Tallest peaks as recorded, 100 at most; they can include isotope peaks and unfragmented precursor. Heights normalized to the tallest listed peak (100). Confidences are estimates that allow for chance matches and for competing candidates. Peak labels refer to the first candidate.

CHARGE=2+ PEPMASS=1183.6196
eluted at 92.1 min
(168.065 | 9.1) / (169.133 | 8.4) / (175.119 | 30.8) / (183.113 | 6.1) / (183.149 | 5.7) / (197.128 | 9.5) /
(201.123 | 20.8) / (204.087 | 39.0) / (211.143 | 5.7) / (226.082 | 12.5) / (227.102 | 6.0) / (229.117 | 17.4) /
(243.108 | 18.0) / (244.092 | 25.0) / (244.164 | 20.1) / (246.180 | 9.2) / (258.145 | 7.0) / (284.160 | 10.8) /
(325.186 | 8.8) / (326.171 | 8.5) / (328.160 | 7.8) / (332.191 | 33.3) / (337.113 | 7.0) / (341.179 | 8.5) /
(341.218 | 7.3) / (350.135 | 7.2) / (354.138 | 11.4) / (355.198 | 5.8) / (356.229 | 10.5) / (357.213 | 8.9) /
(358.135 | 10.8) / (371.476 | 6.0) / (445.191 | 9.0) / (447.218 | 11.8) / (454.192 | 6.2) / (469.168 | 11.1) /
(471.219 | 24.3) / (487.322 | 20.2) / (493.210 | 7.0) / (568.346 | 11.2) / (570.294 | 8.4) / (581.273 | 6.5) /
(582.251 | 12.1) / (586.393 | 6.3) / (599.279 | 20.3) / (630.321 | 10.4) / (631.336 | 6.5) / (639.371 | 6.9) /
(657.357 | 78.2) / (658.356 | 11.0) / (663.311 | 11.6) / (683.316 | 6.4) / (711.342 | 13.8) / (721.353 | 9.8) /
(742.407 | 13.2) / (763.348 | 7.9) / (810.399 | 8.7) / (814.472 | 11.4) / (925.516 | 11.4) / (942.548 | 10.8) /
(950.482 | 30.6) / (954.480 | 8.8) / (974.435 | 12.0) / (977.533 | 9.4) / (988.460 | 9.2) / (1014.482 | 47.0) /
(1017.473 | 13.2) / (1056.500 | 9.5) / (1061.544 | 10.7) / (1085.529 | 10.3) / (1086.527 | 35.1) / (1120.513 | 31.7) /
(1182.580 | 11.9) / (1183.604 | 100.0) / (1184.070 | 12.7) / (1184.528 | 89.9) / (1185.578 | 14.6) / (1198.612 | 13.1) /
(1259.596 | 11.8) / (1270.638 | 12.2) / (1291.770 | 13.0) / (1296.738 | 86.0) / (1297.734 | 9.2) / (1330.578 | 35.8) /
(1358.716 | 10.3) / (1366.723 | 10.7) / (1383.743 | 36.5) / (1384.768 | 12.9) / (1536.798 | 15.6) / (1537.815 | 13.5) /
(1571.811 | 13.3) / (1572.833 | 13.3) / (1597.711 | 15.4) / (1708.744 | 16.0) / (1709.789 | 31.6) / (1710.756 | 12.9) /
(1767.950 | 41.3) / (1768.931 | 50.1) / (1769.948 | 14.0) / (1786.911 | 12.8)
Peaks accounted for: 201.123 (a2), 229.117 (b2), 246.180 (y2), 258.145 (int TGV), 284.160 (int PVS), 325.186 (int QPV), 328.160 (int NNV), 341.218 (int VIQ), 355.198 (int PTGV), 356.229 (y3-18), 357.213 (y3-17), 358.135 (int DQN), 454.192 (b4-17), 471.219 (b4), 487.322 (y4), 581.273 (b5-18), 582.251 (b5-17), 586.393 (y5), 599.279 (b5), 814.472 (y7), 925.516 (y8-17), 942.548 (y8), 1296.738 (y12), 1297.734 (y12+i), 1366.723 (y13-17), 1383.743 (y13), 1571.811 (y15), 1767.950 (y17)
Peptide: LDQNQPVSTSPTGVQNNVIQVK [very strong]
PTMs: none
Calculated mass: 2365.2238 Da
Precursor error: +0.4 ppm
Matched intensity: 26%
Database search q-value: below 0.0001
Observed mass: 2365.225 Da

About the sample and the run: The material is from Schistosoma mansoni. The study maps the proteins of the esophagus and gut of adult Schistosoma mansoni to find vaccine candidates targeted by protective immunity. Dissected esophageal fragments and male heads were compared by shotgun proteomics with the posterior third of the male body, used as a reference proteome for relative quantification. Experimental condition: material: male posterior third (back end); time: adult, 45 days after mouse infection; sex: male. Protease for the digest: trypsin.